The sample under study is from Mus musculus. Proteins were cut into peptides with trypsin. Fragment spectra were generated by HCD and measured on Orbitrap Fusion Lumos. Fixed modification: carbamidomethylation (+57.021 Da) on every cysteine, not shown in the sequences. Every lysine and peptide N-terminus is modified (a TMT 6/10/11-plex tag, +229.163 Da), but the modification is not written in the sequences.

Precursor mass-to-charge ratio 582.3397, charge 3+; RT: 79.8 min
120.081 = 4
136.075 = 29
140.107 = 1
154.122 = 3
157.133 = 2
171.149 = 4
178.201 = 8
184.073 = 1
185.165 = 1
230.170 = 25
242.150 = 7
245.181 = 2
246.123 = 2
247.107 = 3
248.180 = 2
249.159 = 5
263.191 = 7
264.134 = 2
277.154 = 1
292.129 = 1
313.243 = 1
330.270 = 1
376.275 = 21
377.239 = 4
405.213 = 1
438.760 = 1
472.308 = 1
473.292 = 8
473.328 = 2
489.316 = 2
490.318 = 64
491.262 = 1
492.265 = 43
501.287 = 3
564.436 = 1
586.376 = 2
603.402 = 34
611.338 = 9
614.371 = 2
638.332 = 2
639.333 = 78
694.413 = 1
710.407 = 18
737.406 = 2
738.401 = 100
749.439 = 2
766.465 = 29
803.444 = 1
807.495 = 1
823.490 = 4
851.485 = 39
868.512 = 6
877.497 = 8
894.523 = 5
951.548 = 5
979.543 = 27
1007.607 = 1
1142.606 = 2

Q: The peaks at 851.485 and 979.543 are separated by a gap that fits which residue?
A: The spacing of 128.058 matches glutamine (Q), whose residue mass is 128.059.

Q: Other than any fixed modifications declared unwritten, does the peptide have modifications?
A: Modifications to report: none.

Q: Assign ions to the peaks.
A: {"Imm-F": 120.081, "Imm-Y": 136.075, "intact tag": 230.170, "internal LQ": 242.150, "internal YL-28": 249.159, "internal QY-28": 264.134, "internal YL": 277.154, "internal QY": 292.129, "y1": 376.275, "b1": 377.239, "internal LQY": 405.213, "y2-18": 472.308, "y2-17": 473.292, "y2": 490.318, "b2": 492.265, "y3-17": 586.376, "y3": 603.402, "a3": 611.338, "b3": 639.333, "a4": 710.407, "b4": 738.401, "y4-17": 749.439, "y4": 766.465, "a5": 823.490, "b5": 851.485, "y5-17": 877.497, "y5": 894.523, "a6": 951.548, "b6": 979.543, "y6": 1007.607, "b7": 1142.606}

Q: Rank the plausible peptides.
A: FDFVLQYLNK
Confidence: 0.99

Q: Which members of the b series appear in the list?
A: b1, b2, b3, b4, b5, b6 and b7.